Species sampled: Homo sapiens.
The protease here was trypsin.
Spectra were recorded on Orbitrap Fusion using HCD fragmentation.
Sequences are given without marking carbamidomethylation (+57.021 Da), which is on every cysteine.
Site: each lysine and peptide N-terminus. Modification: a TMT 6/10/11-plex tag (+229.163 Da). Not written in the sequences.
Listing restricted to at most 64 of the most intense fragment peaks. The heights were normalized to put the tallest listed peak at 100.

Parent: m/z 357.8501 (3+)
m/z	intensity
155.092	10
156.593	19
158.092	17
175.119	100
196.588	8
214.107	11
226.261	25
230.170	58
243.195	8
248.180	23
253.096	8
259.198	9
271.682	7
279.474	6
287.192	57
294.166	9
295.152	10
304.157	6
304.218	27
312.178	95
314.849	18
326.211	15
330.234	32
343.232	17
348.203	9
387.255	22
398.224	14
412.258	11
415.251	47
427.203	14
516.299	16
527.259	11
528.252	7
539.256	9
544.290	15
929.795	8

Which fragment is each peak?
y1 +R 175.119; y2 +H 312.178; y2 2+ 156.593; y3 +D 427.203; y3 2+ 214.107; y4 +T 528.252; b1 +G 287.192; b2 +Q 415.251; b3 +E 544.290; y1-NH3 158.092; y2-H2O 294.166; y2-NH3 295.152; b2-NH3 398.224; b3-NH3 527.259; a1 259.198; a2 387.255; a3 516.299; whole tag 230.170

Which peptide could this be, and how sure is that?
GQETDHR
Confidence in the match: 99%

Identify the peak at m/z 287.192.
Ion: b1. m/z: 287.192. Corresponds to the first residue (G), charge 1+.

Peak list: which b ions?
b1, b2 and b3.